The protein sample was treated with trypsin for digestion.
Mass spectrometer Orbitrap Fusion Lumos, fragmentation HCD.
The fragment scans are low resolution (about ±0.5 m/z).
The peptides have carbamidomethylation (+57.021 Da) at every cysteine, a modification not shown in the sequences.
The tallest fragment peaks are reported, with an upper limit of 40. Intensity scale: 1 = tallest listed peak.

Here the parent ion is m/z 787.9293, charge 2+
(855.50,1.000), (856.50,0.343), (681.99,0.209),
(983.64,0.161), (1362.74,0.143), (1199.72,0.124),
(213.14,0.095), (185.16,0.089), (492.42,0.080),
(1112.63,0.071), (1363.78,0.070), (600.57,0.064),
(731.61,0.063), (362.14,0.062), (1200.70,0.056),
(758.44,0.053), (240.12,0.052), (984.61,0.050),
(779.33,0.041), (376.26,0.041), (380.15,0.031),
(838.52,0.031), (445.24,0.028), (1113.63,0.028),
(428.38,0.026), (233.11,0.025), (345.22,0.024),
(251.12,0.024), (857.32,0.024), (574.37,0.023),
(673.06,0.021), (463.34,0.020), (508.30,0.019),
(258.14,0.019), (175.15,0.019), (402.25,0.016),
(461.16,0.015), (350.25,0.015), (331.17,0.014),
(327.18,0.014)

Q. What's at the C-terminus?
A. The residue is arginine (R).

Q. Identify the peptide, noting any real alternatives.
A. IVYSEKPGGLENLR [secure]

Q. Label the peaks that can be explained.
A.
175.15 → y1
185.16 → a2
213.14 → b2
376.26 → b3
402.25 → y3
428.38 → y8 2+
445.24 → b4-H2O
463.34 → b4
492.42 → y9 2+
574.37 → b5-H2O
600.57 → y11 2+
673.06 → y12-H2O 2+
681.99 → y12 2+
731.61 → y13 2+
758.44 → y7
838.52 → y8-NH3
855.50 → y8
856.50 → y8 isotope
983.64 → y9
984.61 → y9 isotope
1112.63 → y10
1113.63 → y10 isotope
1199.72 → y11
1200.70 → y11 isotope
1362.74 → y12
1363.78 → y12 isotope

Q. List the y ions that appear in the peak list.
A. y1, y3, y7, y8, y9, y10, y11, y12 and y13.